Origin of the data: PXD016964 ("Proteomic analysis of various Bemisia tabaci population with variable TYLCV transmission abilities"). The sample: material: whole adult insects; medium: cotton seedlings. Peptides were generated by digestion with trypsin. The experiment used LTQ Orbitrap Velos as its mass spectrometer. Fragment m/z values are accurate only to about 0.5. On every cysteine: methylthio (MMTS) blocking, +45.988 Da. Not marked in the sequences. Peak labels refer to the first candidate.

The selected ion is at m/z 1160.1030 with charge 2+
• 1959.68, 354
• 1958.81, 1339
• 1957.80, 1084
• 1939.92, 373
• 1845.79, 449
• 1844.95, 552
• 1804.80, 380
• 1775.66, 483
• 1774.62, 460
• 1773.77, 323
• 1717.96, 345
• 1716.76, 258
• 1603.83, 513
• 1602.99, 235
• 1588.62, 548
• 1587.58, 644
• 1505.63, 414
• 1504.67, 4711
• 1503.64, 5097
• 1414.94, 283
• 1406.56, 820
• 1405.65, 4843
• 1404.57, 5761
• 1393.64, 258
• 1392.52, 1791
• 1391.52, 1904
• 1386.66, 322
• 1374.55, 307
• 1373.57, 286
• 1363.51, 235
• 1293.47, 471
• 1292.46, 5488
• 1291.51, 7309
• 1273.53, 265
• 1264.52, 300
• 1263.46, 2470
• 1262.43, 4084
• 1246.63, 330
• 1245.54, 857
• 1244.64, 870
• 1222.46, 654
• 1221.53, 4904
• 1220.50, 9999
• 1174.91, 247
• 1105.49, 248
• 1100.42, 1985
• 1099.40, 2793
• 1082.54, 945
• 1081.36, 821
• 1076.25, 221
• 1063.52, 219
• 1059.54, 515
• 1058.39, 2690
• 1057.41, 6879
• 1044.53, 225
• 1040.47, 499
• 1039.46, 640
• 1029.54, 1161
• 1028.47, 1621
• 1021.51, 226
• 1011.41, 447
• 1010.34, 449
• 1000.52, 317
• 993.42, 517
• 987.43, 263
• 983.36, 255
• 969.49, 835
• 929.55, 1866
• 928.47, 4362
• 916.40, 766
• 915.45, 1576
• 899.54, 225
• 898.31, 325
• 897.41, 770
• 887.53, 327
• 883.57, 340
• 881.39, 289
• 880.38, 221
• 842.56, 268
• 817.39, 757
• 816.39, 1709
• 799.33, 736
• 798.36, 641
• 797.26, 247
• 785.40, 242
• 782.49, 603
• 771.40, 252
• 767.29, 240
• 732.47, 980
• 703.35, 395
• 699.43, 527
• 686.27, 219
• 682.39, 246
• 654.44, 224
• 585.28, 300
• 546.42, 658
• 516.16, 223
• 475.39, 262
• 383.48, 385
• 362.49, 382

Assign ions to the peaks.
928.47,y9
1057.41,y10
1220.50,y11
1291.51,y12
1404.57,y13
1503.64,y14
1716.76,y16
516.16,b4
816.39,b7
915.45,b8
1028.47,b9
1099.40,b10
1262.43,b11
1391.52,b12
1587.58,b14
1773.77,b15
1957.80,b17
1039.46,y10-H2O
1273.53,y12-H2O
1386.66,y13-H2O
798.36,b7-H2O
799.33,b7-NH3
897.41,b8-H2O
1010.34,b9-H2O
1081.36,b10-H2O
1082.54,b10-NH3
1373.57,b12-H2O
1374.55,b12-NH3
1939.92,b17-H2O
1363.51,a12
817.39,b7 isotope
916.40,b8 isotope
929.55,y9 isotope
1029.54,b9 isotope
1058.39,y10 isotope
1100.42,b10 isotope
1221.53,y11 isotope
1263.46,b11 isotope
1292.46,y12 isotope
1392.52,b12 isotope
1405.65,y13 isotope
1504.67,y14 isotope
1588.62,b14 isotope
1958.81,b17 isotope

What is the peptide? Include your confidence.
ITDWSNVVLAYEPVWAIGTGK
Confidence in the match: 99%

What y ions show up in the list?
y9, y10, y11, y12, y13, y14 and y16.